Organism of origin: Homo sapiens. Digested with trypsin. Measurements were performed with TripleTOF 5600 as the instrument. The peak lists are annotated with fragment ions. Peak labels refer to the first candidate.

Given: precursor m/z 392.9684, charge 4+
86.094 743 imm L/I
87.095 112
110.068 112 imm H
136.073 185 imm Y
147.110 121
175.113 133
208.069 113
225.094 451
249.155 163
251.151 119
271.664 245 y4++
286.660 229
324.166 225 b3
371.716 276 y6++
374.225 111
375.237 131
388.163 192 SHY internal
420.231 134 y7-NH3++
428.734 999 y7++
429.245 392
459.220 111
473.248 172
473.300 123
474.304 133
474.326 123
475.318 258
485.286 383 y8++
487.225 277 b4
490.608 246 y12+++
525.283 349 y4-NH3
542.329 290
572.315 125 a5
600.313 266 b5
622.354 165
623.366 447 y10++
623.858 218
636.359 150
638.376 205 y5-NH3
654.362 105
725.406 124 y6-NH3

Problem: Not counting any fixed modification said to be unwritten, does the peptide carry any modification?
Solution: Modifications to report: none.

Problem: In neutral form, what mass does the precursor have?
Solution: Result 1567.844 Da; calc: (m/z − 1.00728) × 4.

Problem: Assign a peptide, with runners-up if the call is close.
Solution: VSHYIINSLPNRR
Probability: 99%
Not ruled out: none

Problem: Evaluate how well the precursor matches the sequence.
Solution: Using the theoretical m/z of 392.9719, one obtains an error of -8.8 ppm.

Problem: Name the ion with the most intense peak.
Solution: At m/z 428.734: y7++, corresponding to the last 7 residues (NSLPNRR), charge 2+.

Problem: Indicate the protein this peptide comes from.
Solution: Crk-like protein (CRKL, P46109), residues 58 to 70.

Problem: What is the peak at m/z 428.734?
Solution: Assignment for m/z 428.734: y7++, i.e. the last 7 residues (NSLPNRR), charge 2+.